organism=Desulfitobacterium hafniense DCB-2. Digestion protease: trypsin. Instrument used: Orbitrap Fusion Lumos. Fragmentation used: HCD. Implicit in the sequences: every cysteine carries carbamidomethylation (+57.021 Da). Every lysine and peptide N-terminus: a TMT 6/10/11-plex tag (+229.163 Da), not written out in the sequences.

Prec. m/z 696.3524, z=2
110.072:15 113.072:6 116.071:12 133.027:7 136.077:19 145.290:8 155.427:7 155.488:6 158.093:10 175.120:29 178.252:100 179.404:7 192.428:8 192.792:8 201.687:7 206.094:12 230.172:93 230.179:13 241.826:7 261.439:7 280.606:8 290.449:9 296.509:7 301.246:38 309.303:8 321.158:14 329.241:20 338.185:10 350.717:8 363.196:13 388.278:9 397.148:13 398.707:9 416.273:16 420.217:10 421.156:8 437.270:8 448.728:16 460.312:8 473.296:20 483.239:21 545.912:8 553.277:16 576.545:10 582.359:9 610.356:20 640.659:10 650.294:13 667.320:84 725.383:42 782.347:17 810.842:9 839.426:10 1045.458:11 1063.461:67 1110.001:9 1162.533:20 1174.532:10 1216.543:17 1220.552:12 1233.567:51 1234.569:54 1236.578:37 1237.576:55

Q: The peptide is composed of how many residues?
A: 11 residues.

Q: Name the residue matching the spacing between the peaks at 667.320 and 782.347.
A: Delta = 115.027; match: aspartate (D) (residue mass 115.027).

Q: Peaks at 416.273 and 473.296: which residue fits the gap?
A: The gap amounts to 57.023; the matching residue is glycine (G) at residue mass 57.021.

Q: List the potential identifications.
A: VSGHDNGSAYR
Estimated confidence: 99%
Next best: nothing close

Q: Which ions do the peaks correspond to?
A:
immonium H: 110.072
immonium Y: 136.077
y1-NH3+: 158.093
y1+: 175.120
whole tag: 230.172
a1+: 301.246
y2-NH3+: 321.158
b1+: 329.241
y2+: 338.185
b5++: 363.196
a2+: 388.278
int(SGHD): 397.148
b2+: 416.273
b6++: 420.217
b7++: 448.728
b3+: 473.296
b8-H2O++: 483.239
y5+: 553.277
a4+: 582.359
b4+: 610.356
y6-NH3+: 650.294
y6+: 667.320
b5+: 725.383
y7+: 782.347
b6+: 839.426
y10-H2O+: 1045.458
y10+: 1063.461

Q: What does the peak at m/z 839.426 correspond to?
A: m/z 839.426 is due to b6+, that is, the first 6 residues (VSGHDN), charge 1+.